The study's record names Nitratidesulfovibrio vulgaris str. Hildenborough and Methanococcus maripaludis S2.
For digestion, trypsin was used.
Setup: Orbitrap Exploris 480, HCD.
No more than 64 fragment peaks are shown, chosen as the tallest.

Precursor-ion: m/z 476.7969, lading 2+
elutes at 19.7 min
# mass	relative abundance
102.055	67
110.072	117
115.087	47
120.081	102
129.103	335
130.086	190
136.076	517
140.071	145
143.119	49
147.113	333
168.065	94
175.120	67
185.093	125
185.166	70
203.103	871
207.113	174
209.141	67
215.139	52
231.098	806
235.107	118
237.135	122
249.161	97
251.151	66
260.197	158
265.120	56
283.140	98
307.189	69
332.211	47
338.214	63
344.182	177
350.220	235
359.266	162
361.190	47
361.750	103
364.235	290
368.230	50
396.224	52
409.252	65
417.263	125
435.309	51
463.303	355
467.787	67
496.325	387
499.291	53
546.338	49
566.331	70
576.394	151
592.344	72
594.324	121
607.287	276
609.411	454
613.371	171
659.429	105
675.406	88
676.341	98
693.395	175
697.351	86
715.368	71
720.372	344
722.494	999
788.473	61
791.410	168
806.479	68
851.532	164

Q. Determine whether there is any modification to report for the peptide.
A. None.

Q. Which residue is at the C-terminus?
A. Lysine (K)

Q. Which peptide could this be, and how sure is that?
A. {"TELLHVIK": "90%", "TEILHVIK": "5%"}
Mass alone cannot separate the I and L versions.

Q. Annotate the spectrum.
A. 147.11: y1 | 260.20: y2 | 359.27: y3 | 496.33: y4 | 609.41: y5 | 722.49: y6 | 361.75: y6++ | 851.53: y7 | 231.10: b2 | 344.18: b3 | 594.32: b5 | 693.40: b6 | 806.48: b7 | 129.10: y1-H2O | 130.09: y1-NH3 | 417.26: y7-H2O++ | 788.47: b7-H2O | 203.10: a2 | 566.33: a5 | 467.79: precursor-H2O++ | 209.14: internal-HV-CO | 237.14: internal-HV | 251.15: internal-LH | 350.22: internal-LHV | 364.24: internal-LLH | 463.30: internal-LLHV | 102.06: imm E | 110.07: imm H

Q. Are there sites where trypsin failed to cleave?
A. The peptide contains none.

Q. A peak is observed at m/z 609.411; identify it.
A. m/z 609.411 is identified as y5, representing the last 5 residues (LHVIK), charge 1+.

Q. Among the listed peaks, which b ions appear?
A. b2, b3, b5, b6 and b7.